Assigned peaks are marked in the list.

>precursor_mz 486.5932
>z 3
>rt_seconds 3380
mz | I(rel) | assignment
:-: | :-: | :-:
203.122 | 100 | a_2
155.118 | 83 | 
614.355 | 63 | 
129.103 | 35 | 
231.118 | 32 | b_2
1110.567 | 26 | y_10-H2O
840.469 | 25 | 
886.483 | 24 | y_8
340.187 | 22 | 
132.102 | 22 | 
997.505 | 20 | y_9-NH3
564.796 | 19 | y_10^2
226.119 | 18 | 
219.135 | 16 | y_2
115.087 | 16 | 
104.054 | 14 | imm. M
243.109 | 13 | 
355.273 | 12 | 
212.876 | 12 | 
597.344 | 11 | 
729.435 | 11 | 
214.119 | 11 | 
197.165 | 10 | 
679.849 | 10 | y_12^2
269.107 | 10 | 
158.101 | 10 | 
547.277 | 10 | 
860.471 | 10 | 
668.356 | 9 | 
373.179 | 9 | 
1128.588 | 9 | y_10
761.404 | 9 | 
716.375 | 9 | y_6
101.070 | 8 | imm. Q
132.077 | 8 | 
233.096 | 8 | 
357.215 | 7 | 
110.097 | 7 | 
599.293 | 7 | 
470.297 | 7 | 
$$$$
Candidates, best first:
- VMVNQGLTKHMTV, 99%
PTMs: none; Elemental formula: C62H108N18O18S2; Monoisotopic mass: 1456.7530 Da; Precursor error: +3.2 ppm; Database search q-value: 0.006; Source protein: G2/mitotic-specific cyclin-B1 (CCNB1, P14635); Taxon: Homo sapiens; Neutral mass: 1456.758 Da; Order not fixed by the main ion series: N4-Q5, G6-L7, T8-M11, T12-V13

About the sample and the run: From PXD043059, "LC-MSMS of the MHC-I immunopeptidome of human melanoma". Source species: Homo sapiens. Recorded for this sample: extract: MHC class I immunoprecipitated peptides. There was no protease digestion in this experiment. Instrument of acquisition: orbitrap.